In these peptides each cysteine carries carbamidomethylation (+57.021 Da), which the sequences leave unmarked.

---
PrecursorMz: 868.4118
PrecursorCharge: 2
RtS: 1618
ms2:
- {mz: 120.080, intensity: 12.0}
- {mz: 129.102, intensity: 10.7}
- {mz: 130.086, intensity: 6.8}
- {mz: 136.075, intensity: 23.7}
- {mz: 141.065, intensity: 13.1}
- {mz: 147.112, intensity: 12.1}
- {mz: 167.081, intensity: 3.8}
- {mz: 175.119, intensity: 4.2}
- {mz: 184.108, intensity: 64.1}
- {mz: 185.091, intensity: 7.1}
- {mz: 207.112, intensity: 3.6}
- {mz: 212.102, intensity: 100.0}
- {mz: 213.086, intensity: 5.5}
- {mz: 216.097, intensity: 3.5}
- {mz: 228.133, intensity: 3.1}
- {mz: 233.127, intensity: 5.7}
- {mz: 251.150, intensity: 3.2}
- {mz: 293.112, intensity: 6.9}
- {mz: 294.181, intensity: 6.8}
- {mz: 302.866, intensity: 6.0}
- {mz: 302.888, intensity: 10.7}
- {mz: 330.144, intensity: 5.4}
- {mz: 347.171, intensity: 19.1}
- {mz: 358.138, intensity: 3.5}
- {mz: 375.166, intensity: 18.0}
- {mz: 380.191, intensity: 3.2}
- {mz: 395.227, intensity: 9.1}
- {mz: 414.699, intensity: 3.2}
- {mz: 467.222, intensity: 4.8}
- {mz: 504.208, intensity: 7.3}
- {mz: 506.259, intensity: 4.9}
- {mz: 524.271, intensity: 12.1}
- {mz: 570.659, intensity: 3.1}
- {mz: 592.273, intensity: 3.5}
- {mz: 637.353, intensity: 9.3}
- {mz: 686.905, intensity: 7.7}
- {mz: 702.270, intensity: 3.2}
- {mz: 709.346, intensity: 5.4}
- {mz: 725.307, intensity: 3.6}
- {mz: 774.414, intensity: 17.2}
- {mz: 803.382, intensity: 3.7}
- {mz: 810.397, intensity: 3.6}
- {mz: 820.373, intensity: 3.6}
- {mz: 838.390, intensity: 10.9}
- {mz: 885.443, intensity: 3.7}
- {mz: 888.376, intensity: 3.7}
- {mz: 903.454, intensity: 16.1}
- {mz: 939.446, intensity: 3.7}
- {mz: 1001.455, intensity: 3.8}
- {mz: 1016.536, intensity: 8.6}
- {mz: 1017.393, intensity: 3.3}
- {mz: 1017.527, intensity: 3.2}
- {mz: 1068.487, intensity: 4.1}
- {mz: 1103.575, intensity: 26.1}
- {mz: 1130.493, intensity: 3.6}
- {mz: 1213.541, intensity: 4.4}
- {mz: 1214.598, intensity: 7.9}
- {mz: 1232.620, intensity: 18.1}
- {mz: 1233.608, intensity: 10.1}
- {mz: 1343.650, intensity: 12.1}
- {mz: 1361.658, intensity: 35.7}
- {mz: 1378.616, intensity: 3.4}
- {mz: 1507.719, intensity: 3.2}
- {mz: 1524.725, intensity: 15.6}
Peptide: (+26)-NAYEESLEHLETFK - 90%
Modified residues: an acetaldehyde adduct on the N-terminus; Monoisotopic mass: 1734.8101 Da; Mass error: -0.6 ppm; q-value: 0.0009; Stretches of unproven order: none
Fragment matches:
120.08 immonium F
129.10 y1-H2O
130.09 y1-NH3
136.08 immonium Y
141.07 b1
147.11 y1
184.11 a2
212.10 b2
251.15 HL internal
293.11 YE internal
294.18 y2
347.17 a3
358.14 b3-NH3
375.17 b3
380.19 LEH internal
395.23 y3
467.22 SLEH internal
504.21 b4
506.26 y4-H2O
524.27 y4
637.35 y5
702.27 b6-H2O
774.41 y6
885.44 y7-H2O
903.45 y7
1016.54 y8
1103.58 y9
1214.60 y10-H2O
1232.62 y10
1343.65 y11-H2O
1361.66 y11
1524.73 y12

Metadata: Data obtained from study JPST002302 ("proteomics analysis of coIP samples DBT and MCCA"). Sample source (organism): Mus musculus. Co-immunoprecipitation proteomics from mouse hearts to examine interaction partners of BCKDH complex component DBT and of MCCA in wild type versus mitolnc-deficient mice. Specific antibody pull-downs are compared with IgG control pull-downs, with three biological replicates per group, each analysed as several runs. The sample: treatment: anti-MCCA antibody pull-down. Digestion was done with trypsin. MS instrument: Q Exactive | fragmentation: HCD.